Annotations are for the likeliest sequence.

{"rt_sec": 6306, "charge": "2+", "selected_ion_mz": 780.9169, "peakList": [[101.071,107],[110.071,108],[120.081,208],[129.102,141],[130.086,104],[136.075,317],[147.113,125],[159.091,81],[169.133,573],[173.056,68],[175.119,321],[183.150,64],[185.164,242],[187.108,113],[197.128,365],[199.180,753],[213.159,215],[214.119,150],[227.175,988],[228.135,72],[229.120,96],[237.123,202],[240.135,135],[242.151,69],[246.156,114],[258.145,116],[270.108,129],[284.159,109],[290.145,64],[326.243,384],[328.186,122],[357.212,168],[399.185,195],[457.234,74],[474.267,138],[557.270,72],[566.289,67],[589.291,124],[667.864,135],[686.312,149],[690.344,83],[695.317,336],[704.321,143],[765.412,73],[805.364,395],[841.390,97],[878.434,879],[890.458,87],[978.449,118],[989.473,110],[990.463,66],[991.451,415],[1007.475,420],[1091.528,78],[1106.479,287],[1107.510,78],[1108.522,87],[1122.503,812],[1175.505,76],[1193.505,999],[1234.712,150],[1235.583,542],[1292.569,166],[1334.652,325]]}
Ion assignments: {"y1+ +R": 175.119, "y2+ +D": 290.145, "y4+ +YL": 566.289, "y7+ +PTN": 878.434, "y8+ +E": 1007.475, "y9+ +D": 1122.503, "y10+ +L": 1235.583, "y11+ +V": 1334.652, "b2+ +LI": 227.175, "b3+ +V": 326.243, "y8-H2O+": 989.473, "a2+": 199.180, "internal IV-CO": 185.164, "internal IV": 213.159, "internal LD": 229.120, "internal VLD": 328.186, "internal PTNYLD": 704.321, "immonium Y": 136.075}
Peptide matches:
* LIVLDEPTNYLDR, 0.70
* LLVLDEPTNYLDR, 0.30
Measured neutral mass: 1559.819 Da

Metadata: Protease used: trypsin. Which fragmentation method? HCD.